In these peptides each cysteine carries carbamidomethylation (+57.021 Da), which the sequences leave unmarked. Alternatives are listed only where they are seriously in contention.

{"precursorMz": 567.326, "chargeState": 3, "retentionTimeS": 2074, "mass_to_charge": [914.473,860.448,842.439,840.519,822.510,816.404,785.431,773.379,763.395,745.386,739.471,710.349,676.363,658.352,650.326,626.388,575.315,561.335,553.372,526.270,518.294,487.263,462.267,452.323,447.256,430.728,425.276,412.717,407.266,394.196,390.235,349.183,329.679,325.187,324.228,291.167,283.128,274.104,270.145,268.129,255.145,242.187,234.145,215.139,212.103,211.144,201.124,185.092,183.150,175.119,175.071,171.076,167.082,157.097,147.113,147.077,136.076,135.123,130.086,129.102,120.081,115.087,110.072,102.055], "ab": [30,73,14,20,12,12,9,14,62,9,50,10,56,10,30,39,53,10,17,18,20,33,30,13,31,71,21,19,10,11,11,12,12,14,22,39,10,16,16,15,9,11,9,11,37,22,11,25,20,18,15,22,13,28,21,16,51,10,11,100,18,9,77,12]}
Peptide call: SSLKPILTPSTGAGVGSK 0.99
Matched intensity: 62%
Bonds covered: 13 of 17
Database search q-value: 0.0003
Protein match: Collagen alpha-3(VI) chain (Col6a3, E9PWQ3)
Observed mass: 1698.956 Da
Peak labels:
y1+: 147.113
y2+: 234.145
y3+: 291.167
y4+: 390.235
y5+: 447.256
y6+: 518.294
y7+: 575.315
y8+: 676.363
y9+: 763.395
y10+: 860.448
y10++: 430.728
b2+: 175.071
b6+: 626.388
b7+: 739.471
b8+: 840.519
y1-H2O+: 129.102
y1-NH3+: 130.086
y8-H2O+: 658.352
y8-H2O++: 329.679
y9-H2O+: 745.386
y10-H2O+: 842.439
b3-H2O+: 270.145
b8-H2O+: 822.510
a2+: 147.077
int(GV): 157.097
int(PS-H2O): 167.082
int(PI-CO): 183.150
int(PS): 185.092
int(SL): 201.124
int(PI): 211.144
int(LT): 215.139
int(LK): 242.187
int(PIL): 324.228
int(PILT): 425.276
int(LKPI): 452.323

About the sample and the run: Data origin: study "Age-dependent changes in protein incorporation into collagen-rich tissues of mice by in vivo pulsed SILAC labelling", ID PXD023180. The biological source of the sample is Mus musculus. Male mice were fed a heavy-lysine SILAC diet for 3-week pulses at different ages (weaning to 7 weeks, with or without a 3-week light chase; 12–15 weeks; 42–45 weeks). The study measured new protein incorporation into cartilage, bone, skin and plasma to follow proteome turnover during skeletal growth and ageing. Recorded for this sample: treatment: pulsed SILAC heavy lysine diet. Enzyme: trypsin. Peptides were fragmented with HCD.